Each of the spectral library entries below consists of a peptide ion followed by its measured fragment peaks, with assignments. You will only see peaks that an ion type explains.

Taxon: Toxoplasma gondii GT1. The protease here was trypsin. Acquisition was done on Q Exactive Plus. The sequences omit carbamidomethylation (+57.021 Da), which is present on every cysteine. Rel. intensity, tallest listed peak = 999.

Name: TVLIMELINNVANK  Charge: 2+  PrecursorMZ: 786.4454
129.101 [148] <y1-H2O>
147.112 [85] <y1>
173.128 [670] <a2>
199.179 [197] <int. LI-CO>
201.122 [999] <b2>
227.173 [140] <int. LI>
261.090 [97] <int. ME>
261.154 [195] <y2>
314.205 [784] <b3>
328.159 [86] <int. NNV>
332.191 [232] <y3>
374.171 [135] <int. IME>
399.295 [62] <a4>
409.278 [57] <b4-H2O>
427.288 [152] <b4>
431.259 [93] <y4>
441.244 [51] <int. INNV>
487.254 [85] <int. LIME>
545.304 [121] <y5>
642.323 [65] <y6-NH3>
659.343 [290] <y6>
669.365 [75] <b6-H2O>
687.371 [58] <b6>
772.427 [289] <y7>
885.511 [224] <y8>
1014.550 [312] <y9>
1145.591 [523] <y10>
1258.675 [175] <y11>
1371.759 [108] <y12>
Confidence in the match: 99%

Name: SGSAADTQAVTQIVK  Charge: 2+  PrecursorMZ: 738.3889
129.102 [242] <y1-H2O>
130.086 [181] <y1-NH3>
145.060 [225] <b2>
147.112 [422] <y1>
159.076 [219] <int. SA>
212.103 [137] <int. TQ-H2O>
214.082 [697] <b3-H2O>
230.113 [310] <int. TQ>
232.092 [535] <b3>
246.180 [346] <y2>
258.108 [250] <int. AAD>
285.119 [920] <b4-H2O>
303.129 [276] <b4>
356.155 [385] <b5-H2O>
359.263 [213] <y3>
374.166 [375] <b5>
416.177 [141] <int. ADTQ>
471.182 [157] <b6-H2O>
487.320 [199] <y4>
489.191 [134] <b6>
588.370 [807] <y5>
687.437 [501] <y6>
758.475 [832] <y7>
869.511 [208] <y8-NH3>
886.538 [346] <y8>
987.581 [605] <y9>
1102.608 [999] <y10>
1173.644 [681] <y11>
Confidence in the match: 99%

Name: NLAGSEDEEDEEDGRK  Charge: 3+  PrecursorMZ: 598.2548
129.102 [63] <y1-H2O>
200.139 [999] <a2>
211.108 [59] <b2-NH3>
217.081 [52] <int. SE>
228.134 [421] <b2>
245.078 [77] <int. ED>
299.172 [95] <b3>
360.236 [225] <y3>
475.257 [58] <y4>
604.308 [50] <y5>
611.253 [57] <y10 2+>
719.277 [102] <y12 2+>
733.352 [91] <y6>
738.790 [72] <y13-H2O 2+>
747.798 [329] <y13 2+>
774.315 [61] <y14-H2O 2+>
783.314 [526] <y14 2+>
848.373 [204] <y7>
977.422 [196] <y8>
1221.505 [85] <y10>
Confidence in the match: 99%